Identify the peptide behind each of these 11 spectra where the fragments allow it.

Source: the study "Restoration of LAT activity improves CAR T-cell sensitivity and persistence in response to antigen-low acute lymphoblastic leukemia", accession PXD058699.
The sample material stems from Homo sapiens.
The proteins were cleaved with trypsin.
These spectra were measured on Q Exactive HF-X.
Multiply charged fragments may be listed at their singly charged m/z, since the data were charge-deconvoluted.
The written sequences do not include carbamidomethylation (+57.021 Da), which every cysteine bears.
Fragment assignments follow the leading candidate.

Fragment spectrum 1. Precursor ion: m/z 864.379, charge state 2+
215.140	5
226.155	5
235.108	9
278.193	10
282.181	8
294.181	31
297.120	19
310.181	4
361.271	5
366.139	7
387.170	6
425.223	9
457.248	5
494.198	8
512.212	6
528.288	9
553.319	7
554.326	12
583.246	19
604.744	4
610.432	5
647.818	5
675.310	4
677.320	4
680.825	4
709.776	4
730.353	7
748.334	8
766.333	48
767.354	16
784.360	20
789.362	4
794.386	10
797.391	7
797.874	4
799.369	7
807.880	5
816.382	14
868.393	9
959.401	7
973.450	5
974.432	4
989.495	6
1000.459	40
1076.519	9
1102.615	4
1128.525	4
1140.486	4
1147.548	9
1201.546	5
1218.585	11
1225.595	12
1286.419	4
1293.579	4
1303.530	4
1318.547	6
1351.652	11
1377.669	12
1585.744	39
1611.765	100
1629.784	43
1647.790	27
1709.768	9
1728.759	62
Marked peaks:
| m/z | ion |
|---|---|
| 235.108 | b2+ |
| 294.181 | y2+ |
| 425.223 | y3+ |
| 647.818 | y11-H3PO4++ |
| 675.310 | y5+ |
| 789.362 | y6+ |
| 1000.459 | y8+ |
| 1140.486 | b10+ |
| 1225.595 | y10+ |
| 1303.530 | b11+ |
Rank 1: YATS[Phospho]PKPNNSYMFK
Confidence in the match: fairly high
Share of listed intensity explained: 15% | Species: Homo sapiens

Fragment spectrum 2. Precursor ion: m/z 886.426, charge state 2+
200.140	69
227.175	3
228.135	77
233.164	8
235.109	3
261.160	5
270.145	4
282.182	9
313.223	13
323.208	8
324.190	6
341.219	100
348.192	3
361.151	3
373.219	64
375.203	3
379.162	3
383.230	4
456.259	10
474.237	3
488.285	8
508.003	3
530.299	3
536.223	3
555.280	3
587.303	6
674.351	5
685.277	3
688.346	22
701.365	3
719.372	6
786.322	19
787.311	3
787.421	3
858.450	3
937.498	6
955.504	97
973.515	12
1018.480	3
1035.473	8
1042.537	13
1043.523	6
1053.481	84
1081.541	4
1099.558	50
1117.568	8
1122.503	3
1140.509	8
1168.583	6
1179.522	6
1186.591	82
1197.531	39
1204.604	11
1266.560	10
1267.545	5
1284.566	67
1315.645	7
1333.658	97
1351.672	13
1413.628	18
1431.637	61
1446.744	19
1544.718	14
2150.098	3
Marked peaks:
| m/z | ion |
|---|---|
| 200.140 | a2+ |
| 227.175 | LL internal |
| 228.135 | b2+ |
| 233.164 | LF-CO internal |
| 235.109 | FS internal |
| 261.160 | LF internal |
| 313.223 | a3+ |
| 323.208 | b3-H2O+ |
| 324.190 | b3-NH3+ |
| 341.219 | b3+ |
| 348.192 | LFS internal |
| 373.219 | y3+ |
| 379.162 | FSGS internal |
| 456.259 | y4-H3PO4+ |
| 488.285 | b4+ |
| 536.223 | y4-H2O+ |
| 587.303 | y5-H3PO4+ |
| 685.277 | y5+ |
| 688.346 | y6-H3PO4+ |
| 701.365 | b7-H2O+ |
| 719.372 | b7+ |
| 786.322 | y6+ |
| 787.421 | y7-H3PO4+ |
| 858.450 | y8-H3PO4+ |
| 955.504 | y9-H3PO4+ |
| 1035.473 | y9-H2O+ |
| 1042.537 | y10-H3PO4+ |
| 1053.481 | y9+ |
| 1099.558 | y11-H3PO4+ |
| 1122.503 | y10-H2O+ |
| 1140.509 | y10+ |
| 1179.522 | y11-H2O+ |
| 1186.591 | y12-H3PO4+ |
| 1197.531 | y11+ |
| 1266.560 | y12-H2O+ |
| 1267.545 | y12-NH3+ |
| 1284.566 | y12+ |
| 1333.658 | y13-H3PO4+ |
| 1413.628 | y13-H2O+ |
| 1431.637 | y13+ |
| 1446.744 | y14-H3PO4+ |
| 1544.718 | y14+ |
Rank 1: NLLFSGSPAVTMT[Phospho]PTR
Confidence in the match: high
Share of listed intensity explained: 90% | Species: Homo sapiens

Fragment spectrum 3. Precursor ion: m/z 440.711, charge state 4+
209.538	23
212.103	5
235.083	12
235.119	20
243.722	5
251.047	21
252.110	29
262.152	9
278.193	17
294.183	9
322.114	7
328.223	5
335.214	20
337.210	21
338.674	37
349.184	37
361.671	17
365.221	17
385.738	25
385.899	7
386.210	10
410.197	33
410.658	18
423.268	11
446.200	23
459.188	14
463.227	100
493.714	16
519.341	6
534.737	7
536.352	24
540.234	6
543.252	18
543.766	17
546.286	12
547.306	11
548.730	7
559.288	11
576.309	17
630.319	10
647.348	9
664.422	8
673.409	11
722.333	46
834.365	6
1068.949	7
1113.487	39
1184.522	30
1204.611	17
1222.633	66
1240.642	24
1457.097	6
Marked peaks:
| m/z | ion |
|---|---|
| 235.083 | b2-NH3+ |
| 252.110 | b2+ |
| 262.152 | y2+ |
| 294.183 | PPV internal |
| 349.184 | y3+ |
| 361.671 | b7-H3PO4++ |
| 365.221 | PPVA internal |
| 410.197 | b8-H3PO4++ |
| 410.658 | b7++ |
| 446.200 | y4-NH3+ |
| 459.188 | b8++ |
| 463.227 | y4+ |
| 548.730 | b10-NH3++ |
| 559.288 | y5-NH3+ |
| 576.309 | y5+ |
| 630.319 | y6-NH3+ |
| 647.348 | y6+ |
| 722.333 | b7-H3PO4+ |
| 1113.487 | b10+ |
| 1184.522 | b11+ |
Rank 1: NHS[Phospho]GSRTPPVALNSSR
Confidence in the match: low
Alternative assignments: NHSGS[Phospho]RTPPVALNSSR (very low); NHSGSRT[Phospho]PPVALNSSR (very low)
Same sequence; the site is what is uncertain.
Species: Homo sapiens

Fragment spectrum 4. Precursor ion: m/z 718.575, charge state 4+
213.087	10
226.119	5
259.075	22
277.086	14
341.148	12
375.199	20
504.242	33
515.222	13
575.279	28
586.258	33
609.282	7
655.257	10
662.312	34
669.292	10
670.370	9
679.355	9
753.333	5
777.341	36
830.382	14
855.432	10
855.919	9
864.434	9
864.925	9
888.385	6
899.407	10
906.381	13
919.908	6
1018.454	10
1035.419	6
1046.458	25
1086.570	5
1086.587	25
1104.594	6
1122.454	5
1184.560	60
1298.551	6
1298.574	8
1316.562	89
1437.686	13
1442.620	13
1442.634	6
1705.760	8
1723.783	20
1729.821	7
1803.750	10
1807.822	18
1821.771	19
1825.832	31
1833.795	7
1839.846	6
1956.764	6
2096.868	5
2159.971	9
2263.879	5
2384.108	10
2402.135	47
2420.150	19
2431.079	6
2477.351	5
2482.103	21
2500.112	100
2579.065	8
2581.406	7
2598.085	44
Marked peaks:
| m/z | ion |
|---|---|
| 515.222 | b5+ |
| 586.258 | b6+ |
| 609.282 | y17+++ |
| 777.341 | y14-NH3++ |
| 830.382 | b8+ |
| 864.434 | y17-H3PO4++ |
| 899.407 | b9-H2O+ |
| 1018.454 | a10+ |
| 1046.458 | b10+ |
| 1807.822 | y17-H2O+ |
| 1825.832 | y17+ |
Rank 1: RGEGDAPFSEPGTTSTQRPSS[Phospho]PETATK
Confidence in the match: very low
Alternative assignments: RGEGDAPFSEPGTTSTQRPSSPET[Phospho]ATK (very low); RGEGDAPFSEPGTTSTQRPS[Phospho]SPETATK (very low); RGEGDAPFSEPGTTS[Phospho]TQRPSSPETATK (very low)
Same sequence; the site is what is uncertain.

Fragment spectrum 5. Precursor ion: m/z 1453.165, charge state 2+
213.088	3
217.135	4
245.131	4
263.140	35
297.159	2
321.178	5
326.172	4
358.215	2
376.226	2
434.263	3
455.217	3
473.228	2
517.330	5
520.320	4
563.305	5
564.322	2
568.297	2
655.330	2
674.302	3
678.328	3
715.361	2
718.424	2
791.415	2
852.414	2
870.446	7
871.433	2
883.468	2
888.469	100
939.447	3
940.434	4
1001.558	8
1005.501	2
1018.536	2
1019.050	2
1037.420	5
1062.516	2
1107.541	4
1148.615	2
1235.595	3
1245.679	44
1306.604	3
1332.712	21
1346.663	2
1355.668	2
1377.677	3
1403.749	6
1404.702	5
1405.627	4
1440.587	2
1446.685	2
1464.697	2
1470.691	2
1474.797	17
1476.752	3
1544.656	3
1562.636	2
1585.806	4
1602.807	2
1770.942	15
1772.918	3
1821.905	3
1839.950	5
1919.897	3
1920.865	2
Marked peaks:
| m/z | ion |
|---|---|
| 217.135 | PF-CO internal |
| 245.131 | PF internal |
| 297.159 | PAQ internal |
| 321.178 | y3+ |
| 326.172 | PLD internal |
| 358.215 | PFI internal |
| 434.263 | y4+ |
| 455.217 | PLDE internal |
| 563.305 | y5+ |
| 568.297 | PLDEL internal |
| 655.330 | PLDELS internal |
| 674.302 | b7-H3PO4+ |
| 678.328 | y6+ |
| 791.415 | y7+ |
| 871.433 | y8-NH3+ |
| 888.469 | y8+ |
| 1001.558 | y9+ |
| 1018.536 | y20-H3PO4++ |
| 1037.420 | b10-H3PO4+ |
| 1148.615 | y10+ |
| 1245.679 | y11+ |
| 1332.712 | y12+ |
| 1403.749 | y13+ |
| 1474.797 | y14+ |
| 1585.806 | y15-NH3+ |
| 1770.942 | y17+ |
| 1839.950 | y18-H3PO4+ |
| 1919.897 | b19-H3PO4+ |
Rank 1: VSTTTDS[Phospho]PVS[Phospho]PAQAASPFIPLDELSSK
Confidence in the match: low
Alternative assignments: VS[Phospho]TTTDSPVS[Phospho]PAQAASPFIPLDELSSK (very low); VST[Phospho]TTDSPVS[Phospho]PAQAASPFIPLDELSSK (very low); VSTT[Phospho]TDSPVS[Phospho]PAQAASPFIPLDELSSK (very low)
Same sequence; the site is what is uncertain.
Species: Homo sapiens

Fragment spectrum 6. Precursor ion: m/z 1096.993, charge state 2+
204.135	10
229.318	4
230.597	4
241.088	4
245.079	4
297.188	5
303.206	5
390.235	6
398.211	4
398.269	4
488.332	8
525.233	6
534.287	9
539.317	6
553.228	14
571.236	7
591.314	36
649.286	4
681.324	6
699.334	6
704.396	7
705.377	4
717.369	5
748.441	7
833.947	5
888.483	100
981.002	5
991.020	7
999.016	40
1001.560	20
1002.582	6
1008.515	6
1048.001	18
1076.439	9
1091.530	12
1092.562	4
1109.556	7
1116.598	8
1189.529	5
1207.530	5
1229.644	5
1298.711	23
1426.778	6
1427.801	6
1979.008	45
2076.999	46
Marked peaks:
| m/z | ion |
|---|---|
| 204.135 | y2+ |
| 245.079 | b2+ |
| 303.206 | y3+ |
| 390.235 | y4+ |
| 534.287 | y6+ |
| 571.236 | b6-H3PO4+ |
| 591.314 | y7+ |
| 699.334 | b7-H3PO4+ |
| 704.396 | y8+ |
| 888.483 | y10+ |
| 1001.560 | y11+ |
| 1048.001 | prec-H3PO4++ |
| 1116.598 | y12+ |
| 1207.530 | b11-H3PO4+ |
| 1298.711 | y14-H3PO4+ |
| 1426.778 | y15-H3PO4+ |
Rank 1: EDS[Phospho]ASVKS[Phospho]LDLPSIGGSSVGK
Confidence in the match: medium
Alternative assignments: EDSAS[Phospho]VKS[Phospho]LDLPSIGGSSVGK (very low)
Same sequence; the site is what is uncertain.
Species: Homo sapiens

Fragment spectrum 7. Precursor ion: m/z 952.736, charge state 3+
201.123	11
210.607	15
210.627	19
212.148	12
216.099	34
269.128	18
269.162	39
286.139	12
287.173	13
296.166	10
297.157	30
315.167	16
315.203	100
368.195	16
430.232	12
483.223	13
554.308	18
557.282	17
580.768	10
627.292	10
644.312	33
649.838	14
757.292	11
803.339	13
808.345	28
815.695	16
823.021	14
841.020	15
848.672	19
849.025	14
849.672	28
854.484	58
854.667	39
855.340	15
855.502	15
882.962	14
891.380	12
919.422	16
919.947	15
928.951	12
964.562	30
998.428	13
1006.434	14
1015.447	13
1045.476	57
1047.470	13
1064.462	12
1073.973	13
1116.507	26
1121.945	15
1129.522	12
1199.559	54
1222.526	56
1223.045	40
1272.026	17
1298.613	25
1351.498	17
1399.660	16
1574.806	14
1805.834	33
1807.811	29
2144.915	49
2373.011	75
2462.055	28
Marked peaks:
| m/z | ion |
|---|---|
| 201.123 | y2-NH3+ |
| 216.099 | b3+ |
| 286.139 | VAD internal |
| 287.173 | a4+ |
| 297.157 | b4-H2O+ |
| 315.167 | b4+ |
| 315.203 | y3+ |
| 368.195 | b5-H2O+ |
| 430.232 | y4+ |
| 483.223 | b6-H2O+ |
| 803.339 | y7+ |
| 1015.447 | y19-H3PO4++ |
| 1045.476 | y10+ |
| 1116.507 | y11+ |
| 1121.945 | y20++ |
| 1129.522 | y21-H3PO4++ |
| 1199.559 | y12-H3PO4+ |
| 1222.526 | b24-H3PO4++ |
| 1298.613 | y13-H3PO4+ |
| 1399.660 | y14-H3PO4+ |
| 2144.915 | y20-H3PO4+ |
| 2373.011 | y22-H3PO4+ |
Rank 1: GGTVADLDEQDEETVT[Phospho]AGGKEDEDPAK
Confidence in the match: high
Share of listed intensity explained: 45% | Species: Homo sapiens

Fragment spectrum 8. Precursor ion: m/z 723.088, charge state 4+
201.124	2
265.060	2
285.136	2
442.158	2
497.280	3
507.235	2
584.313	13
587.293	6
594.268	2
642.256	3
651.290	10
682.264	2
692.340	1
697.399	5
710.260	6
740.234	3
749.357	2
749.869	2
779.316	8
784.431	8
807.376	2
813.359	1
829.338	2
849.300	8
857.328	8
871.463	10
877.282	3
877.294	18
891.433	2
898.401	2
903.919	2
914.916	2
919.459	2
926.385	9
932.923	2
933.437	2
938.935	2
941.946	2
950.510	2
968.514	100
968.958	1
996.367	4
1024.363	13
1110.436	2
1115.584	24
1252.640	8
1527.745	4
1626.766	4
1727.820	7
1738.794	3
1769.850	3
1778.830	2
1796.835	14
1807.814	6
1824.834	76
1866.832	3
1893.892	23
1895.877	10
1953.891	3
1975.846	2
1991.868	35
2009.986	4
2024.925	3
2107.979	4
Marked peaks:
| m/z | ion |
|---|---|
| 201.124 | a2+ |
| 507.235 | y5+ |
| 587.293 | y7-CH4SO+ |
| 594.268 | y6+ |
| 651.290 | y7+ |
| 813.359 | b16++ |
| 932.923 | b19-H2O++ |
| 1527.745 | b16-H3PO4+ |
| 1738.794 | b17+ |
| 1769.850 | y20-NH3+ |
| 1953.891 | b20+ |
| 2024.925 | b21+ |
| 2107.979 | b22-H2O+ |
Rank 1: LDDS[Phospho]PRGPGQGSGHLAIGSAATLGSGGM[Oxidation]AR
Confidence in the match: medium
Alternative assignments: LDDSPRGPGQGS[Phospho]GHLAIGSAATLGSGGM[Oxidation]AR (very low)
Same sequence; the site is what is uncertain.
Species: Homo sapiens

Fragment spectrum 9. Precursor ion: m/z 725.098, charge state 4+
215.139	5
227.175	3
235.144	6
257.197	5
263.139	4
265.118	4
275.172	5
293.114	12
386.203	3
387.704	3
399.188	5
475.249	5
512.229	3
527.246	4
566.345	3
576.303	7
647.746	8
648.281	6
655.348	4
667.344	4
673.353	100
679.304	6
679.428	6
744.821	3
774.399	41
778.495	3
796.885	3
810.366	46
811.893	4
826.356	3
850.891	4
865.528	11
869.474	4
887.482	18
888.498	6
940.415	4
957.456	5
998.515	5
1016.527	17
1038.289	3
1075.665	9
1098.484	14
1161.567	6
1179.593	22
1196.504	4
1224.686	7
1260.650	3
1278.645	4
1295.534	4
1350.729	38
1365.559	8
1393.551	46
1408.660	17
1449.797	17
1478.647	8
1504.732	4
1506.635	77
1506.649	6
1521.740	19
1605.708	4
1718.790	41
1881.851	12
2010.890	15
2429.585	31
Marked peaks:
| m/z | ion |
|---|---|
| 215.139 | LT internal |
| 227.175 | LI internal |
| 235.144 | VY-CO internal |
| 257.197 | b2+ |
| 263.139 | VY internal |
| 265.118 | YE-CO internal |
| 275.172 | y2+ |
| 293.114 | YE internal |
| 386.203 | y3-H2O+ |
| 387.704 | y7++ |
| 399.188 | PTAE internal |
| 475.249 | y4+ |
| 527.246 | PTAEQ internal |
| 576.303 | y5+ |
| 647.746 | b11++ |
| 655.348 | y6-H2O+ |
| 667.344 | b6-H3PO4+ |
| 673.353 | y6+ |
| 744.821 | b13-H2O++ |
| 774.399 | y7+ |
| 810.366 | b14++ |
| 850.891 | b15-H2O++ |
| 869.474 | y8-H2O+ |
| 887.482 | y8+ |
| 998.515 | y9-H2O+ |
| 1016.527 | y9+ |
| 1179.593 | y10+ |
| 1196.504 | b11-H3PO4+ |
| 1260.650 | y11-H2O+ |
| 1365.559 | a12+ |
| 1393.551 | b12+ |
| 1408.660 | b13-H3PO4+ |
| 1478.647 | a13+ |
| 1506.635 | b13+ |
| 1521.740 | b14-H3PO4+ |
| 1718.790 | b15+ |
| 1881.851 | b16+ |
| 2010.890 | b17+ |
Rank 1: KKPEDS[Phospho]PSDDDVLIVYELTPTAEQK
Confidence in the match: medium
Alternative assignments: KKPEDSPS[Phospho]DDDVLIVYELTPTAEQK (very low)
Same sequence; the site is what is uncertain.
Species: Homo sapiens

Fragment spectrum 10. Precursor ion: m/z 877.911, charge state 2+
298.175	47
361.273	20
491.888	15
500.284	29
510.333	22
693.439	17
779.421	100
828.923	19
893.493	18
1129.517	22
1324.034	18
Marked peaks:
| m/z | ion |
|---|---|
| 298.175 | b3+ |
| 500.284 | y4+ |
| 510.333 | b5+ |
| 828.923 | prec-H3PO4++ |
| 893.493 | y8-H3PO4+ |
Rank 1: IPSIVSS[Phospho]PLNS[Phospho]PLDR
Confidence in the match: medium
Alternative assignments: IPSIVS[Phospho]SPLNS[Phospho]PLDR (very low)
Same sequence; the site is what is uncertain.
Species: Homo sapiens

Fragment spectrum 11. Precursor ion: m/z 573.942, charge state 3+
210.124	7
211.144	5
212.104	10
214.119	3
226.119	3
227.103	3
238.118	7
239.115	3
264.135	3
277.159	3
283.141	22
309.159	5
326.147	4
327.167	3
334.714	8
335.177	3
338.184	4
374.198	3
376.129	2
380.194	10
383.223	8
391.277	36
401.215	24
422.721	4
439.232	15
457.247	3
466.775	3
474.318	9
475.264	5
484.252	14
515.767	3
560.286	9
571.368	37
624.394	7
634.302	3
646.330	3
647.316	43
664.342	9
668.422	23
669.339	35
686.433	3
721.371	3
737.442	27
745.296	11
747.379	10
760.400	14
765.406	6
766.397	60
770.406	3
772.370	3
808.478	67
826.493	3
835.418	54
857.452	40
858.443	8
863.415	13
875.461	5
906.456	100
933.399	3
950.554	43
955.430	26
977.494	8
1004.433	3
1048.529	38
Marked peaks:
| m/z | ion |
|---|---|
| 309.159 | TPQ-H2O internal |
| 326.147 | SHT internal |
| 327.167 | TPQ internal |
| 338.184 | b3+ |
| 374.198 | b7-H2O++ |
| 401.215 | y3+ |
| 422.721 | b8-H2O++ |
| 439.232 | b4+ |
| 484.252 | y4-H3PO4+ |
| 646.330 | b6-H2O+ |
| 647.316 | b6-NH3+ |
| 664.342 | b6+ |
| 745.296 | y5+ |
| 747.379 | b7-H2O+ |
| 760.400 | y6-H3PO4+ |
| 857.452 | y7-H3PO4+ |
| 955.430 | y7+ |
Rank 1: ISHTPQTPLYT[Phospho]PER
Confidence in the match: high
Share of listed intensity explained: 24% | Species: Homo sapiens